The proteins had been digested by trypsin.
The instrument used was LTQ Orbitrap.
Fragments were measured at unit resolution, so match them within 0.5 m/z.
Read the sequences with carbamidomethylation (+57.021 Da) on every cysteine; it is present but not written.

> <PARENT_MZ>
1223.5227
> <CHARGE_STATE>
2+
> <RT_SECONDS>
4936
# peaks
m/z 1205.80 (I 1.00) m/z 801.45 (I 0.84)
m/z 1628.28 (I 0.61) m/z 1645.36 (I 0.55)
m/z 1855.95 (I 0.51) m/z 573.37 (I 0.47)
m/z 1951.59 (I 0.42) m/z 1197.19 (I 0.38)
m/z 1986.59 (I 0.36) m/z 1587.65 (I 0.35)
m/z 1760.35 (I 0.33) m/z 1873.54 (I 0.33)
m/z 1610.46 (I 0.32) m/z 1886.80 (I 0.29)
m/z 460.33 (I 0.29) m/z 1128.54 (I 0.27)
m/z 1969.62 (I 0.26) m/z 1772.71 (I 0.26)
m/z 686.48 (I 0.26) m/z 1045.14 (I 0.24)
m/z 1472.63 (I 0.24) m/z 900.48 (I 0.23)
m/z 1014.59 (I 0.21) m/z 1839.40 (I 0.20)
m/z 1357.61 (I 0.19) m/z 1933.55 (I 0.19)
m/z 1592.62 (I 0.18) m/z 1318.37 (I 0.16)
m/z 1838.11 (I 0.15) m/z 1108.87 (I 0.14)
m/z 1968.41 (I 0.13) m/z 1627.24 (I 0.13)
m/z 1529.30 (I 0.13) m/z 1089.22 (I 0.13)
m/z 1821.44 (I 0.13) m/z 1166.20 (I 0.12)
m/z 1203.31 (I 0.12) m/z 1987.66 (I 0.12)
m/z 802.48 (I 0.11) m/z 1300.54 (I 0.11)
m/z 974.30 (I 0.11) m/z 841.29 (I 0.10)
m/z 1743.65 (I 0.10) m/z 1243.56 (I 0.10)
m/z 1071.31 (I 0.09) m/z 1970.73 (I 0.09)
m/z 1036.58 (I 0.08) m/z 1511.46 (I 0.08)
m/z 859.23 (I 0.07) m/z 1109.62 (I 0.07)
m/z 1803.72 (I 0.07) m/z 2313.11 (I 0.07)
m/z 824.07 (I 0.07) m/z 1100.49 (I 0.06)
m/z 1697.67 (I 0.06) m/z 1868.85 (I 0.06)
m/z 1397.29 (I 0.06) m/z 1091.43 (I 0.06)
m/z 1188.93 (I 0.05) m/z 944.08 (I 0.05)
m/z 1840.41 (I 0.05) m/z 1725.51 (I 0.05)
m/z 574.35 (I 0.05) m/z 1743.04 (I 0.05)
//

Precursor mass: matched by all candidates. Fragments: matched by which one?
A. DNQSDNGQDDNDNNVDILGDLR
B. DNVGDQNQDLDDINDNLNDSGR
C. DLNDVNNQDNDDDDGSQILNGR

A; DNQSDNGQDDNDNNVDILGDLR. b and y ions that find a matching peak: 26 for A, 2 for B and 3 for C.

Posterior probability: 0.99
Interpreted peaks: 460.33 y4; 573.37 y5; 686.48 y6; 801.45 y7; 900.48 y8; 1014.59 y9; 1128.54 y10; 1243.56 y11; 1357.61 y12; 1472.63 y13; 1587.65 y14; 1772.71 y16; 1886.80 y17; 944.08 y17++; 1045.14 y19++; 1108.87 y20++; 1166.20 y21++; 859.23 b8; 974.30 b9; 1089.22 b10; 1203.31 b11; 1318.37 b12; 1645.36 b15; 1760.35 b16; 1873.54 b17; 1986.59 b18; 1697.67 y15-H2O; 1868.85 y17-H2O; 2313.11 y21-H2O; 841.29 b8-H2O; 1071.31 b10-H2O; 1300.54 b12-H2O; 1529.30 b14-NH3; 1743.65 b16-NH3; 1969.62 b18-NH3; 574.35 y5 isotope; 802.48 y7 isotope; 1970.73 b18-NH3 isotope; 1987.66 b18 isotope